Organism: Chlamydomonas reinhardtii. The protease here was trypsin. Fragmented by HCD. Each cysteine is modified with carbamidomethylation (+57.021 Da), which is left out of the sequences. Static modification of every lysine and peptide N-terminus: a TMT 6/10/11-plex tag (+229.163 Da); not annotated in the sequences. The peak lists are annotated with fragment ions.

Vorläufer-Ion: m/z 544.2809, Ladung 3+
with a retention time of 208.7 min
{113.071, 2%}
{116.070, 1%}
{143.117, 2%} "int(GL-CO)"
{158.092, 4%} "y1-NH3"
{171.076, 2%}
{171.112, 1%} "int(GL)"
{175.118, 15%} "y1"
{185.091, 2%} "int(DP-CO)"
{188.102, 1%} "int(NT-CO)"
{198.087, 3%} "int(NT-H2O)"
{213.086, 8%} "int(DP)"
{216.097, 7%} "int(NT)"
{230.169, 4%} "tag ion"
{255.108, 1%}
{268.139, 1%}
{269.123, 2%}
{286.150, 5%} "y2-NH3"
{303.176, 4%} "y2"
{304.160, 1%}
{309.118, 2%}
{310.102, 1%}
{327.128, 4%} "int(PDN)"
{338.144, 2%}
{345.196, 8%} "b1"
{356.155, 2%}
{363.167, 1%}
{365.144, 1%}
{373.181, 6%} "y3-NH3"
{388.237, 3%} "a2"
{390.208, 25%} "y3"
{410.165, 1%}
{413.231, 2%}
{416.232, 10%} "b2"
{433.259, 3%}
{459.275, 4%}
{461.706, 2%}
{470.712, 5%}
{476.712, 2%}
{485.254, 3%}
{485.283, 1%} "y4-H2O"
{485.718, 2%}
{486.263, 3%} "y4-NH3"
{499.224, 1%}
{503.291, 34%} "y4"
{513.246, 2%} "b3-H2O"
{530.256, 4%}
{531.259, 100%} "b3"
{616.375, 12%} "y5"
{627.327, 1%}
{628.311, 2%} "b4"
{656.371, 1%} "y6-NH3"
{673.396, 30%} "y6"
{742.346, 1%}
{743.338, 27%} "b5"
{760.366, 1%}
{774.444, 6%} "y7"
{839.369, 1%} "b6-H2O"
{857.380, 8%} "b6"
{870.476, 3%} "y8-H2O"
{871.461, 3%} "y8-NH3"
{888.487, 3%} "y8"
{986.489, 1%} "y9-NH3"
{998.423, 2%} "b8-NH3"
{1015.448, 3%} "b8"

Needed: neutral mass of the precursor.
1629.821 Da, the result of (m/z minus 1.00728) times 3.

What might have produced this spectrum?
{"DADPDNTGLLSQR": "99%"}

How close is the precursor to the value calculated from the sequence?
+2.9 ppm, based on a calculated m/z of 544.2793.